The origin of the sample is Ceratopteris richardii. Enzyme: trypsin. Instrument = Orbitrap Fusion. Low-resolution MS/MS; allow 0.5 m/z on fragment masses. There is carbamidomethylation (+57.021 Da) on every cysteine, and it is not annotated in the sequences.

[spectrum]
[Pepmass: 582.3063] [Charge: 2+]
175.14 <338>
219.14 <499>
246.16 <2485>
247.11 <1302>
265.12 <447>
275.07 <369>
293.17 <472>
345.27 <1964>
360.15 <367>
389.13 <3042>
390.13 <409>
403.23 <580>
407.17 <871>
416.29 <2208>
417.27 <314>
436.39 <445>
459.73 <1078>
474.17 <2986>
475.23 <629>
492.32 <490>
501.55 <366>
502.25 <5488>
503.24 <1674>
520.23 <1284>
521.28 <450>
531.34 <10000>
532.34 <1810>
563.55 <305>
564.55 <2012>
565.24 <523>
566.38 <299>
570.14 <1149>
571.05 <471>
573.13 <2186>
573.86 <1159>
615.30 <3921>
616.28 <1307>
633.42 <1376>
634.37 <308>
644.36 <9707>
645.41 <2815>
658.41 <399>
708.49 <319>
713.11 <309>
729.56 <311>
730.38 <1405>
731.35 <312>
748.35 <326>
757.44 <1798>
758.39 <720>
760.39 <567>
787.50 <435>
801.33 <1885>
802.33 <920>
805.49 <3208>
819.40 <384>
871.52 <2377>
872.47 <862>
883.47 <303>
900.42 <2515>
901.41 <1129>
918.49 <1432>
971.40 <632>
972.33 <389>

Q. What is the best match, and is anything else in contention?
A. EYNLLDAVAR 99%

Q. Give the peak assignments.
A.
* 175.14 = y1+
* 246.16 = y2+
* 265.12 = a2+
* 275.07 = b2-H2O+
* 293.17 = b2+
* 345.27 = y3+
* 389.13 = b3-H2O+
* 407.17 = b3+
* 416.29 = y4+
* 417.27 = y4+ M+1
* 436.39 = y8++
* 492.32 = a4+
* 502.25 = b4-H2O+
* 520.23 = b4+
* 521.28 = b4+ M+1
* 531.34 = y5+
* 532.34 = y5+ M+1
* 573.13 = p-H2O++
* 615.30 = b5-H2O+
* 633.42 = b5+
* 634.37 = b5+ M+1
* 644.36 = y6+
* 645.41 = y6+ M+1
* 730.38 = b6-H2O+
* 748.35 = b6+
* 757.44 = y7+
* 758.39 = y7+ M+1
* 801.33 = b7-H2O+
* 819.40 = b7+
* 871.52 = y8+
* 872.47 = y8+ M+1
* 900.42 = b8-H2O+
* 918.49 = b8+

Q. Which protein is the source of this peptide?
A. Uncharacterized protein (KP509_02G005100, A0A8T2V353), residues 481 to 490; it is shared, with other genes numbering 3.